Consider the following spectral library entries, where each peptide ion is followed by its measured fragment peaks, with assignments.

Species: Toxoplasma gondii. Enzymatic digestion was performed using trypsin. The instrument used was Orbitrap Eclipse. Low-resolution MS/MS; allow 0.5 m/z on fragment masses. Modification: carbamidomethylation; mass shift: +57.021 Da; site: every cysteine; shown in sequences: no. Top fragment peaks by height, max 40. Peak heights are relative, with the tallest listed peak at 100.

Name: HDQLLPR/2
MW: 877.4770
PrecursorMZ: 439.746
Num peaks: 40
84.11 5
86.06 9 imm L/I
110.11 100
111.06 18
112.00 3
129.10 5
138.08 4
147.04 4
175.15 9 y1
181.14 7
244.13 6
253.12 20 b2
254.07 10
255.19 18 y2-NH3
256.09 8
272.18 11 y2
273.23 5
357.19 3
358.16 4
363.18 5 b3-H2O
364.17 5 b3-NH3
385.26 5 y3
408.34 5
422.85 3
431.49 5
432.26 4
447.33 3
495.30 4
498.30 5 y4
499.40 8
608.34 4
609.43 6 y5-NH3
610.44 6
626.45 12 y5
627.46 35
628.48 8
724.52 3 y6-NH3
741.49 10 y6
742.49 54
743.49 18
Reliability: 99%

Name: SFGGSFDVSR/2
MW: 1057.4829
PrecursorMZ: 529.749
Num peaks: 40
84.00 9
86.06 16
120.03 20 imm F
129.11 11
130.13 7
162.05 6
173.15 7
175.11 7 y1
185.04 7
207.14 100 a2
208.15 12
235.06 17 b2
258.21 9
262.20 6 y2
341.35 5
361.25 13 y3
383.21 7
446.21 5
453.30 19
459.26 5 y4-NH3
476.35 8 y4
491.41 6
502.59 6
508.25 7
520.77 6 p-H2O++
545.03 5
579.43 7
606.85 7
614.41 6
623.29 10 y5
673.35 8
710.37 6 y6
726.37 6
767.44 14 y7
779.47 6 b8-H2O
806.55 5 y8-H2O
824.44 90 y8
825.45 39 y8 M+1
859.51 5
1039.46 6
Reliability: 99%

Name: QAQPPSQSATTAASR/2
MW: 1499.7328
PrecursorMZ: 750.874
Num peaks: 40
101.12 7 a1
129.09 2
155.12 2
175.15 2 y1
182.07 4 b2-H2O
183.16 2
200.11 5 b2
282.17 1
310.22 6 b3-H2O
311.18 6
328.20 11 b3
329.17 1
333.25 1 y3
404.26 1 y4
410.25 1
505.33 2
530.44 2
538.95 8 y11++
578.68 4
587.56 100 y12++
606.38 3 y6
642.56 8 y13-H2O++
673.19 1
677.46 3 y7
686.52 3
733.63 3
742.13 15 p-H2O++
743.01 2
764.47 7 y8
765.45 2 y8 M+1
892.53 3 y9
979.59 4
980.59 1
1076.69 13 y11
1077.66 6 y11 M+1
1155.64 2 y12-H2O
1156.58 3 y12-NH3
1173.71 43 y12
1174.71 22 y12 M+1
1301.74 2 y13
Reliability: 99%